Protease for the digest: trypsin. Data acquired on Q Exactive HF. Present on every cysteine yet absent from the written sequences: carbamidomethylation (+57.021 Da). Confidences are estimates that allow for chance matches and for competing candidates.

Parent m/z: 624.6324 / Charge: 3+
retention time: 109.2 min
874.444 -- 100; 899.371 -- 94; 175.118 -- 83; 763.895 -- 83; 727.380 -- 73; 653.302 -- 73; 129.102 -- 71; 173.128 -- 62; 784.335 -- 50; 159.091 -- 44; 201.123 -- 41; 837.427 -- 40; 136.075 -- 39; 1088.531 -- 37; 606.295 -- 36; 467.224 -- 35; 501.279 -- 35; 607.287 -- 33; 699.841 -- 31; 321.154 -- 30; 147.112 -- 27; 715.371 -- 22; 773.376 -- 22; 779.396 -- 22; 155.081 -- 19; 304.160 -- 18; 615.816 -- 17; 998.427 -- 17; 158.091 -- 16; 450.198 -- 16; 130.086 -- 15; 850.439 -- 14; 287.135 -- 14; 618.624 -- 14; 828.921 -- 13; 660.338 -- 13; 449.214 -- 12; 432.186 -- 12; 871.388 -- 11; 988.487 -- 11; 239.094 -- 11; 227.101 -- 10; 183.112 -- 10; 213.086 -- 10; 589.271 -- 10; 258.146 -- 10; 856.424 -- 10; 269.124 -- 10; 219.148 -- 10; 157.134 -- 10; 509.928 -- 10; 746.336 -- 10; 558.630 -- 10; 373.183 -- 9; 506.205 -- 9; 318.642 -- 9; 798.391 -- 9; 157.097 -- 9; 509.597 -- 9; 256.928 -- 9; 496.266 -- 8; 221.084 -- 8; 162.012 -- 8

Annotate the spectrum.
175.118 [y1], 304.160 [y2], 467.224 [y3], 653.302 [y4], 784.335 [y5], 899.371 [y6], 998.427 [y7], 501.279 [b5], 727.380 [b7], 874.444 [b8], 1088.531 [b10], 158.091 [y1-NH3], 287.135 [y2-NH3], 449.214 [y3-H2O], 318.642 [y4-NH3++], 856.424 [b8-H2O], 618.624 [p-H2O+++], 155.081 [int GP], 227.101 [int PE], 373.183 [int GPFA], 136.075 [immonium Y], 159.091 [immonium W]

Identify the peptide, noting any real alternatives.
KGPFAPEFVDMWYER
Assignment confidence: 99%
Other possibilities: none